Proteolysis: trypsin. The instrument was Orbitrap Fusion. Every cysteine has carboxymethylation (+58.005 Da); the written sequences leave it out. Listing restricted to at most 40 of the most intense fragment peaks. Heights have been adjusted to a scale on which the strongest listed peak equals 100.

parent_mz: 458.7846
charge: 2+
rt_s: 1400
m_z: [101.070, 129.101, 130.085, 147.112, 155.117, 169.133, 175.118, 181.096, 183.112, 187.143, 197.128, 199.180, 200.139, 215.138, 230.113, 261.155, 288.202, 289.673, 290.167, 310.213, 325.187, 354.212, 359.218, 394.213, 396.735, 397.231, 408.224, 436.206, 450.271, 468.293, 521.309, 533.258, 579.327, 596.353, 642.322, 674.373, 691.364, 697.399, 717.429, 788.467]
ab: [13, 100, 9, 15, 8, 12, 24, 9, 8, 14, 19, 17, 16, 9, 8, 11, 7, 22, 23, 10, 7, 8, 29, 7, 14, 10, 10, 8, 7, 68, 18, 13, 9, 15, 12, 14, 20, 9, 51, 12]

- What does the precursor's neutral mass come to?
  Neutral mass = 2 × (m/z − 1.00728) = 915.555 Da.

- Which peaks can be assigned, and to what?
  y1: 147.112
y2: 261.155
y3: 408.224
y4: 521.309
y6: 717.429
y6++: 359.218
y7: 788.467
b2: 200.139
y1-H2O: 129.101
y1-NH3: 130.085
b2-NH3: 183.112
precursor-NH3++: 450.271
internal PVL: 310.213

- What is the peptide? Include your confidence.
  - KAPVLFNK (99%)

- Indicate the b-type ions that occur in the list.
  b2.

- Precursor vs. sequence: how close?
  From the calculated m/z, 458.7844, an error of +0.5 ppm follows.